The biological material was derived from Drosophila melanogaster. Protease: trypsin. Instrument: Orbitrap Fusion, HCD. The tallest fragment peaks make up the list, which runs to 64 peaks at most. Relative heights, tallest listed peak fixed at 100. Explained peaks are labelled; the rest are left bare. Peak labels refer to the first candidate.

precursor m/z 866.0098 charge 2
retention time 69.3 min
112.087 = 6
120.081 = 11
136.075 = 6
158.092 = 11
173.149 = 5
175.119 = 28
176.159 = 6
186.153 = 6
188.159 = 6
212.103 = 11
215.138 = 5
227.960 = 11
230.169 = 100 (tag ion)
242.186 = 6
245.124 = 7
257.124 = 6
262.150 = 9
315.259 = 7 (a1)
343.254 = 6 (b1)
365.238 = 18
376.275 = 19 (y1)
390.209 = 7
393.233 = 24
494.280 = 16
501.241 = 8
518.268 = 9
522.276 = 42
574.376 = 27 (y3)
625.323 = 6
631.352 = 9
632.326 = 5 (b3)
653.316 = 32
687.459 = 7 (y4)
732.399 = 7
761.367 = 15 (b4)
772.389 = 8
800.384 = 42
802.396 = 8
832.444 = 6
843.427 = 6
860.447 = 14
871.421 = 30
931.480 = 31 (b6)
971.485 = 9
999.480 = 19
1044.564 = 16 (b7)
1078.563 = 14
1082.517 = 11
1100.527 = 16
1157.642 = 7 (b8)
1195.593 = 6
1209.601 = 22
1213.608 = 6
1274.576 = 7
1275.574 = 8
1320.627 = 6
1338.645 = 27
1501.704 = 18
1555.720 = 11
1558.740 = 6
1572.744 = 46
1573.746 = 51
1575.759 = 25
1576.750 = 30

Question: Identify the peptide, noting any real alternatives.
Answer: (tmt)-IC(cam)EEVAIIPTK(tmt) - 99%

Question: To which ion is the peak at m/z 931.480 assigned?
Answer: The ion at m/z 931.480 is b6, corresponding to the first 6 residues (ICEEVA), charge 1+.

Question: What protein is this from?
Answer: Small ribosomal subunit protein eS17 (RpS17, P17704), residues 34 to 44.

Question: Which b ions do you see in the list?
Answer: b1, b3, b4, b6, b7 and b8.